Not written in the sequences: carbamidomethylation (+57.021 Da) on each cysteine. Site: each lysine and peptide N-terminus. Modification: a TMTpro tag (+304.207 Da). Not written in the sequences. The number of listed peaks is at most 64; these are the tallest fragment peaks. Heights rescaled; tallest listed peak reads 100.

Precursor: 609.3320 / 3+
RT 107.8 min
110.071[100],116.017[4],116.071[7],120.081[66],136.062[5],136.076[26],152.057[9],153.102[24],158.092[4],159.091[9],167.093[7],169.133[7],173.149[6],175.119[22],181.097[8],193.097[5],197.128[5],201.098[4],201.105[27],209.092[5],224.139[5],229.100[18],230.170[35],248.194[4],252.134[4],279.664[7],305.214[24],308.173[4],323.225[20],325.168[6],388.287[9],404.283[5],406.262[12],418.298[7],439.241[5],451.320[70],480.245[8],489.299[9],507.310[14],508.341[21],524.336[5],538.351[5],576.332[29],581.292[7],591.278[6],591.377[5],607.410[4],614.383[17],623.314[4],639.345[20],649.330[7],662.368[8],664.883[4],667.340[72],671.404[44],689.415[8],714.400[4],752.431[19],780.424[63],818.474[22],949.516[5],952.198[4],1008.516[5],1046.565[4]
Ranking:
1. TTCLPMFGYK | near certain
Modified residues: only the fixed ones
Chemical formula: C71[13C]14H134N14[15N]4O21S2
Precursor error: -1.2 ppm
Protein's organism: Homo sapiens
Observed mass: 1824.974 Da
Residues the ladder does not order: none
Assignments:
m/z 120.08: imm. F
m/z 136.08: imm. Y
m/z 201.11: internal PM-CO
m/z 229.10: internal PM
m/z 305.21: tag ion
m/z 406.26: b1+
m/z 451.32: y1+
m/z 489.30: b2-H2O+
m/z 507.31: b2+
m/z 614.38: y2+
m/z 639.35: a3+
m/z 649.33: b3-H2O+
m/z 667.34: b3+
m/z 671.40: y3+
m/z 752.43: a4+
m/z 780.42: b4+
m/z 818.47: y4+
m/z 949.52: y5+
m/z 1008.52: b6+
m/z 1046.57: y6+

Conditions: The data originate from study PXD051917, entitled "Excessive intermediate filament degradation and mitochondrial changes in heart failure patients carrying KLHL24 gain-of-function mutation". Sampled organism(s): Homo sapiens. For digestion, trypsin was used. Spectra from Orbitrap Exploris 480, fragmentation method HCD.